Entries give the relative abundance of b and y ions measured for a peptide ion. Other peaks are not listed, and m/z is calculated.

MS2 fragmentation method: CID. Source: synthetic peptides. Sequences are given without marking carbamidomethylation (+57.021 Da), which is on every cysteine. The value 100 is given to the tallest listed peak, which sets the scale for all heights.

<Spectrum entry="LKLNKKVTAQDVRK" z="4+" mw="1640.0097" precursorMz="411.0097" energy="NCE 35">
<mz_array>147.11 152.11 173.11 178.14 201.64 235.16 239.47 242.19 242.51 259.16 273.16 275.53 299.21 303.21 309.21 323.19 332.89 355.27 358.71 363.26 375.58 391.58 402.28 412.79 413.92 429.59 446.94 463.31 498.83 498.98 509.98 517.31 522.81 562.86 586.86 597.41 620.37 643.88 645.37 669.91 700.42 716.40 725.50 764.47 817.45 824.57 916.52 925.62 996.66 1044.62 1124.71</mz_array>
<intensity_array>3 1 1 1 35 1 5 7 7 2 1 2 2 7 1 3 2 5 6 8 5 5 14 1 1 10 1 2 14 14 100 18 11 3 9 6 27 5 6 1 4 2 1 1 1 1 1 1 1 1 1</intensity_array>
<annotation>"y1" "y2²⁺" "y4³⁺" "b3²⁺" "y3²⁺" "b4²⁺" "y6³⁺" "b2" "b6³⁺" "y4²⁺" "y7³⁺" "b7³⁺" "b5²⁺" "y2" "b8³⁺" "y5²⁺" "b9³⁺" "b3" "y6²⁺" "b6²⁺" "b10³⁺" "y10³⁺" "y3" "b7²⁺" "b11³⁺" "y11³⁺" "b12³⁺" "b8²⁺" "b9²⁺" "b13³⁺" "y13³⁺" "y4" "y9²⁺" "b10²⁺" "y10²⁺" "b5" "b11²⁺" "y11²⁺" "y5" "b12²⁺" "y12²⁺" "y6" "b6" "y13²⁺" "y7" "b7" "y8" "b8" "b9" "y9" "b10"</annotation>
</Spectrum>

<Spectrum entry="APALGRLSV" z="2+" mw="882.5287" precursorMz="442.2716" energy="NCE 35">
<mz_array>169.10 205.12 240.13 266.17 318.20 322.71 340.22 353.22 358.23 383.73 406.75 410.24 474.30 531.32 566.34 644.41 679.42 715.45 766.46 812.50</mz_array>
<intensity_array>15 3 14 1 1 1 2 17 8 30 100 2 2 58 2 25 4 39 4 1</intensity_array>
<annotation>"b2" "y2" "b3" "y5²⁺" "y3" "y6²⁺" "b7²⁺" "b4" "y7²⁺" "b8²⁺" "y8²⁺" "b5" "y4" "y5" "b6" "y6" "b7" "y7" "b8" "y8"</annotation>
</Spectrum>

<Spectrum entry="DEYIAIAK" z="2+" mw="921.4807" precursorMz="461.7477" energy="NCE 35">
<mz_array>147.11 218.15 245.08 258.18 331.23 339.71 402.27 404.23 408.14 515.36 521.22 592.26 678.42 705.35 776.38 807.46</mz_array>
<intensity_array>1 9 49 1 5 2 16 1 14 27 6 3 100 4 2 1</intensity_array>
<annotation>"y1" "y2" "b2" "y5²⁺" "y3" "y6²⁺" "y4" "y7²⁺" "b3" "y5" "b4" "b5" "y6" "b6" "b7" "y7"</annotation>
</Spectrum>

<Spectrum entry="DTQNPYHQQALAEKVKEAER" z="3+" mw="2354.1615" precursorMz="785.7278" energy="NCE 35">
<mz_array>304.16 316.67 345.14 366.21 375.20 430.25 459.18 494.77 504.24 530.29 556.24 556.74 586.84 592.26 622.35 632.34 648.80 684.32 686.38 719.30 731.40 748.84 750.41 818.94 856.36 859.50 862.42 900.47 926.47 949.00 984.42 988.54 990.99 1006.02 1026.51 1059.58 1070.05 1091.03 1112.48 1120.57 1172.66 1183.51 1243.70 1296.60 1367.63 1371.76 1496.68 1499.82 1624.77 1636.88 1723.84</mz_array>
<intensity_array>1 1 1 1 5 4 3 1 6 4 1 1 3 3 2 14 1 2 3 1 16 6 14 17 3 6 7 9 4 100 2 6 3 31 1 7 2 9 1 1 2 2 1 3 2 1 3 1 1 1 1</intensity_array>
<annotation>"y2" "y5²⁺" "b3" "y6²⁺" "y3" "y7²⁺" "b4" "y8²⁺" "y4" "y9²⁺" "b5" "b9²⁺" "y10²⁺" "b10²⁺" "y11²⁺" "y5" "b11²⁺" "b12²⁺" "y12²⁺" "b6" "y6" "b13²⁺" "y13²⁺" "y14²⁺" "b7" "y7" "b15²⁺" "y15²⁺" "b16²⁺" "y16²⁺" "b8" "y8" "b17²⁺" "y17²⁺" "b18²⁺" "y9" "y18²⁺" "b19²⁺" "b9" "y19²⁺" "y10" "b10" "y11" "b11" "b12" "y12" "b13" "y13" "b14" "y14" "b15"</annotation>
</Spectrum>

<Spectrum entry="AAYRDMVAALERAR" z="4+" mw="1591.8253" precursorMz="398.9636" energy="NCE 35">
<mz_array>143.08 175.12 201.63 215.47 231.63 239.15 246.16 262.82 266.15 289.14 295.85 306.14 322.70 339.53 354.66 358.21 377.87 393.73 402.26 404.19 429.90 439.71 443.27 449.90 462.25 484.26 507.94 531.30 531.77 566.30 577.27 596.29 644.35 644.38 674.35 708.31 715.42 807.38 878.42</mz_array>
<intensity_array>2 1 1 1 1 1 1 1 1 1 1 1 2 1 3 4 1 8 1 1 2 1 7 1 1 100 21 1 1 1 1 1 1 1 1 2 1 1 1</intensity_array>
<annotation>"b2" "y1" "y3²⁺" "y5³⁺" "b4²⁺" "y6³⁺" "y2" "y7³⁺" "y4²⁺" "b5²⁺" "y8³⁺" "b3" "y5²⁺" "y9³⁺" "b6²⁺" "y6²⁺" "y10³⁺" "y7²⁺" "y3" "b7²⁺" "y11³⁺" "b8²⁺" "y8²⁺" "b12³⁺" "b4" "y12³⁺" "y13³⁺" "y4" "b10²⁺" "y10²⁺" "b5" "b11²⁺" "y11²⁺" "y5" "b12²⁺" "b6" "y6" "b7" "b8"</annotation>
</Spectrum>

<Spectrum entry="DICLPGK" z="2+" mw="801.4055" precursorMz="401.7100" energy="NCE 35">
<mz_array>147.11 204.13 229.12 287.65 301.19 344.20 389.15 414.27 502.23 574.30 599.29 656.31 687.39</mz_array>
<intensity_array>1 1 30 3 12 2 8 10 5 100 1 1 1</intensity_array>
<annotation>"y1" "y2" "b2" "y5²⁺" "y3" "y6²⁺" "b3" "y4" "b4" "y5" "b5" "b6" "y6"</annotation>
</Spectrum>

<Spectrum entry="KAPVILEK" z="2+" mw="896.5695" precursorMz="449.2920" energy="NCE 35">
<mz_array>147.11 200.14 255.18 276.16 297.19 301.20 349.73 376.24 385.24 389.24 396.26 502.32 509.34 601.39 622.43 698.44 751.47 769.48</mz_array>
<intensity_array>3 10 1 2 1 1 24 1 2 4 1 5 3 3 4 100 10 44</intensity_array>
<annotation>"y1" "b2" "b5²⁺" "y2" "b3" "y5²⁺" "y6²⁺" "b7²⁺" "y7²⁺" "y3" "b4" "y4" "b5" "y5" "b6" "y6" "b7" "y7"</annotation>
</Spectrum>

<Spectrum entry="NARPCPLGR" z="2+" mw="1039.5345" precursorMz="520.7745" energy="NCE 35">
<mz_array>175.12 186.09 220.12 232.14 300.14 301.66 342.19 345.22 348.67 350.18 405.21 428.23 433.72 439.24 442.28 463.75 599.27 602.31 696.32 699.36 809.41 855.46 866.43 926.50</mz_array>
<intensity_array>7 4 1 2 3 1 21 1 2 8 1 8 4 3 16 5 17 4 1 100 17 1 21 1</intensity_array>
<annotation>"y1" "b2" "b4²⁺" "y2" "b5²⁺" "y5²⁺" "b3" "y3" "b6²⁺" "y6²⁺" "b7²⁺" "y7²⁺" "b8²⁺" "b4" "y4" "y8²⁺" "b5" "y5" "b6" "y6" "b7" "y7" "b8" "y8"</annotation>
</Spectrum>

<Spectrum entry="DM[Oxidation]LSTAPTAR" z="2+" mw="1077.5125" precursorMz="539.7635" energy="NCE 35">
<mz_array>175.12 246.16 258.15 263.07 347.20 352.19 376.15 408.73 444.26 463.19 482.25 515.29 564.23 616.34 635.27 703.37 732.32 816.46 833.37 904.41</mz_array>
<intensity_array>2 9 1 51 3 1 60 1 100 34 8 56 9 61 44 97 1 82 1 3</intensity_array>
<annotation>"y1" "y2" "y5²⁺" "b2" "y3" "y7²⁺" "b3" "y8²⁺" "y4" "b4" "y9²⁺" "y5" "b5" "y6" "b6" "y7" "b7" "y8" "b8" "b9"</annotation>
</Spectrum>

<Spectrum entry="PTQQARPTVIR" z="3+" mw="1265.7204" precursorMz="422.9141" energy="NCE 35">
<mz_array>175.12 194.14 199.11 288.20 293.19 327.17 341.69 371.24 387.27 406.76 440.74 455.22 470.79 488.32 490.27 526.26 534.82 546.81 585.34 585.37 682.36 741.47 880.46 979.53</mz_array>
<intensity_array>2 1 5 1 1 1 6 3 1 10 1 1 19 1 2 8 55 1 100 100 1 1 1 1</intensity_array>
<annotation>"y1" "y3²⁺" "b2" "y2" "y5²⁺" "b3" "b6²⁺" "y6²⁺" "y3" "y7²⁺" "b8²⁺" "b4" "y8²⁺" "y4" "b9²⁺" "b5" "y9²⁺" "b10²⁺" "y10²⁺" "y5" "b6" "y6" "b8" "b9"</annotation>
</Spectrum>

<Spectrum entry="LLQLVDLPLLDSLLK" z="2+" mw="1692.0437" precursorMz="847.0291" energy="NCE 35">
<mz_array>260.20 355.23 373.28 401.26 449.78 460.31 468.32 506.33 563.84 567.39 575.34 613.37 669.92 682.41 688.42 733.95 790.49 795.50 801.51 892.55 898.56 1005.63 1011.64 1118.72 1126.67 1225.74 1233.75 1320.78 1338.82 1433.86 1466.88 1546.95</mz_array>
<intensity_array>1 15 1 1 1 3 13 1 1 27 8 1 1 14 4 17 2 40 2 1 90 2 25 5 100 37 2 1 17 2 1 3</intensity_array>
<annotation>"y2" "b3" "y3" "y7²⁺" "y8²⁺" "y4" "b4" "y9²⁺" "y10²⁺" "b5" "y5" "y11²⁺" "y12²⁺" "b6" "y6" "y13²⁺" "y14²⁺" "b7" "y7" "b8" "y8" "b9" "y9" "b10" "y10" "y11" "b11" "b12" "y12" "b13" "y13" "b14"</annotation>
</Spectrum>

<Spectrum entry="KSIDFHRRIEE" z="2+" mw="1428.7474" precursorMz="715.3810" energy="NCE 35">
<mz_array>216.13 277.10 296.16 329.22 364.69 390.19 420.23 444.25 493.76 520.79 546.29 551.28 577.33 591.31 607.82 641.85 651.33 702.39 728.37 839.45 884.47 986.52 1040.57 1101.54 1153.66 1214.63 1282.70 1301.66</mz_array>
<intensity_array>1 1 1 2 1 1 8 19 74 11 13 8 10 4 5 100 59 2 2 7 5 32 1 1 2 1 1 1</intensity_array>
<annotation>"b2" "y2" "b5²⁺" "b3" "b6²⁺" "y3" "y6²⁺" "b4" "y7²⁺" "b8²⁺" "y4" "y8²⁺" "b9²⁺" "b5" "y9²⁺" "b10²⁺" "y10²⁺" "y5" "b6" "y6" "b7" "y7" "b8" "y8" "b9" "y9" "b10" "y10"</annotation>
</Spectrum>

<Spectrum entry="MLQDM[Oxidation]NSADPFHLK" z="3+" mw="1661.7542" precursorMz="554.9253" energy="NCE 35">
<mz_array>199.13 245.13 260.20 321.19 373.19 378.71 397.26 414.22 457.74 488.22 514.76 544.32 588.28 635.25 641.38 645.79 709.82 749.30 756.40 766.36 827.44 836.33 907.36 914.47 1022.39 1028.52 1119.44 1175.55 1266.51 1290.58</mz_array>
<intensity_array>1 10 1 13 4 5 2 2 2 3 2 2 5 2 18 24 100 4 13 36 6 2 1 1 4 1 1 1 1 1</intensity_array>
<annotation>"y3²⁺" "b2" "y2" "y5²⁺" "b3" "y6²⁺" "y3" "y7²⁺" "y8²⁺" "b4" "y9²⁺" "y4" "y10²⁺" "b5" "y5" "y11²⁺" "y12²⁺" "b6" "y6" "y13²⁺" "y7" "b7" "b8" "y8" "b9" "y9" "b10" "y10" "b11" "y11"</annotation>
</Spectrum>

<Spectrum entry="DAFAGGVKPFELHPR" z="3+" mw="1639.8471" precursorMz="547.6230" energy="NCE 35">
<mz_array>175.12 187.07 205.12 261.66 272.17 326.18 334.14 399.72 405.18 409.23 422.22 448.24 462.20 495.76 512.29 519.22 522.31 560.28 561.82 590.34 616.82 618.29 618.85 651.36 654.36 685.35 727.90 733.88 746.38 798.43 895.48 990.50 1023.57 1119.55 1179.66 1232.63</mz_array>
<intensity_array>1 3 1 2 3 1 17 1 9 4 1 7 2 1 6 45 3 1 2 14 1 3 100 1 96 4 37 1 1 1 5 1 1 1 1 1</intensity_array>
<annotation>"y1" "b2" "y3²⁺" "y4²⁺" "y2" "y5²⁺" "b3" "y6²⁺" "b4" "y3" "b9²⁺" "y7²⁺" "b5" "b10²⁺" "y8²⁺" "b6" "y4" "b11²⁺" "y9²⁺" "y10²⁺" "b12²⁺" "b7" "y11²⁺" "y5" "y12²⁺" "b13²⁺" "y13²⁺" "b14²⁺" "b8" "y6" "y7" "b10" "y8" "b11" "y10" "b12"</annotation>
</Spectrum>